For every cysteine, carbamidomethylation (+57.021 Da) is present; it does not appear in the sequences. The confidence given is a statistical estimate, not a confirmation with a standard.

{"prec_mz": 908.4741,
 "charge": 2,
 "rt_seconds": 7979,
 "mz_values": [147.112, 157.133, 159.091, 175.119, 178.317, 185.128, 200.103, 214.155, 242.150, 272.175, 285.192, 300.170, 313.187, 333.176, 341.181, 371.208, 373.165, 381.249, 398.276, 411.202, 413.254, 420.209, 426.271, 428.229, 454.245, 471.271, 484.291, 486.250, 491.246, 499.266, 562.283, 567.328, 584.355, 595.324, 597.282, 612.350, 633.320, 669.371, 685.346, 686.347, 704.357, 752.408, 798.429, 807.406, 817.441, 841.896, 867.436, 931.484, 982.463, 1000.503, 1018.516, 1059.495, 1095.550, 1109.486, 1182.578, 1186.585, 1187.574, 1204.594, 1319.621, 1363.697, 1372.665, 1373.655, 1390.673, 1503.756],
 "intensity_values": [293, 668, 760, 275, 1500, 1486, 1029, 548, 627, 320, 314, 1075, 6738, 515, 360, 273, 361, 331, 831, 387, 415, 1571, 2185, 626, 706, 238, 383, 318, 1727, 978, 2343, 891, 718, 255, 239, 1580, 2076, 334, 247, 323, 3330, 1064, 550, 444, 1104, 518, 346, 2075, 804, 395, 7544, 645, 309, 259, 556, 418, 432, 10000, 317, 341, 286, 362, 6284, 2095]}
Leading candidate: LAQLWWSNIAAAASGEK
Certainty: confident
Modifications: none; Monoisotopic mass: 1814.9315 Da; Precursor error: +1.2 ppm; Share of listed intensity explained: 85%; Cleavages seen: 14 of 16; Observed mass: 1814.934 Da
Fragment annotation:
- y1, 147.112
- a2, 157.133
- W immonium, 159.091
- b2, 185.128
- int AQ, 200.103
- int QL-CO, 214.155
- int QL, 242.150
- int LW-CO, 272.175
- a3, 285.192
- int LW, 300.170
- b3, 313.187
- y3, 333.176
- int WW, 373.165
- a4, 398.276
- y4, 420.209
- b4, 426.271
- int QLW, 428.229
- int LWW, 486.250
- y5, 491.246
- int AQLW, 499.266
- y6, 562.283
- a5, 584.355
- b5-NH3, 595.324
- b5, 612.350
- y7, 633.320
- y8-H2O, 686.347
- y8, 704.357
- b6, 798.429
- y15-H2O²⁺, 807.406
- y9, 817.441
- y10, 931.484
- y11-H2O, 1000.503
- y11, 1018.516
- y12-H2O, 1186.585
- y12-NH3, 1187.574
- y12, 1204.594
- y13-H2O, 1372.665
- y13-NH3, 1373.655
- y13, 1390.673
- y14, 1503.756

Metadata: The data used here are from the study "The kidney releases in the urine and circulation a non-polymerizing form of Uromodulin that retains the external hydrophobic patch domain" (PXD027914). The sample: organism: Homo sapiens; method: Orbitrap Fusion Lumos, trypsin digest, EThcD. The sample was digested using trypsin. MS2 fragmentation method: HCD.